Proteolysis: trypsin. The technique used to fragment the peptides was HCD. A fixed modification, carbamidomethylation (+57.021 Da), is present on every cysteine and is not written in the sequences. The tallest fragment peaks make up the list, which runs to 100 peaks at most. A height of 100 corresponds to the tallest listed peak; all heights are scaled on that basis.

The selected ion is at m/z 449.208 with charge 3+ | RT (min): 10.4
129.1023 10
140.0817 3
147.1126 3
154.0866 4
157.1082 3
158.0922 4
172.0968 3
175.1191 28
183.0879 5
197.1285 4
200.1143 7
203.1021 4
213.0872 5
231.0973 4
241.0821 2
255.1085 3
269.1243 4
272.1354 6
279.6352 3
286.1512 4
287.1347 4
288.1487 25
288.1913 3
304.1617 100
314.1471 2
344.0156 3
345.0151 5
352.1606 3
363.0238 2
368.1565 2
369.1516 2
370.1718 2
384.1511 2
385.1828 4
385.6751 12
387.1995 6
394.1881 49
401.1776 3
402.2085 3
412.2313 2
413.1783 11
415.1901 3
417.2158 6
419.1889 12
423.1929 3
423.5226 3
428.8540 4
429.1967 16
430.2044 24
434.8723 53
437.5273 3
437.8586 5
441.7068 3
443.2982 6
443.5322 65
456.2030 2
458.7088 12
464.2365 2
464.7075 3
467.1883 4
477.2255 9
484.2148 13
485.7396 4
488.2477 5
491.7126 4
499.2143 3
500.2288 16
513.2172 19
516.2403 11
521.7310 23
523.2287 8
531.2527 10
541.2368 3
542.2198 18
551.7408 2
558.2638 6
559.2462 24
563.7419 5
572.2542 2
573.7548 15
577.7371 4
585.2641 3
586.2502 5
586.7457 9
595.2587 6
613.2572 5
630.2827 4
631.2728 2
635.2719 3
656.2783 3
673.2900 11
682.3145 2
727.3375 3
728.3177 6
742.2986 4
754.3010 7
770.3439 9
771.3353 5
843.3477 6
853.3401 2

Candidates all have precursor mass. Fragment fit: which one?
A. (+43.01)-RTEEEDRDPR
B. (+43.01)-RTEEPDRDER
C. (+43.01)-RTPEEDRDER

B, (+43.01)-RTEEPDRDER. Matched b and y ions by option: 10 for A, 13 for B and 10 for C.

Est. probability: 0.99
Peak labels: 304.16: y2, 443.53: precursor-NH3+++, 394.19: y6++, 175.12: y1, 288.15: y4++, 430.20: b3, 559.25: b4, 521.73: b8++, 513.22: b8-NH3++, 542.22: b4-NH3, 573.75: y9++, 484.21: int. PDRD, 419.19: y3, 458.71: y7++, 385.68: y6-NH3++, 673.29: y5-NH3, 413.18: b3-NH3, 531.25: a4, 770.34: y6-NH3, 523.23: y8++, 754.30: b6-NH3, 200.11: b1, 558.26: y4-NH3, 272.14: int. DR, 613.26: int. PDRDE, 213.09: int. PD, 586.25: b9++, 385.18: y6-H2O++, 286.15: y2-H2O, 231.10: int. TE, 287.13: y2-NH3, 158.09: y1-NH3, 203.10: int. TE-CO, 577.74: b9-NH3++, 279.64: y4-NH3++, 402.21: a3, 157.11: y1-H2O, 541.24: b4-H2O, 401.18: y3-H2O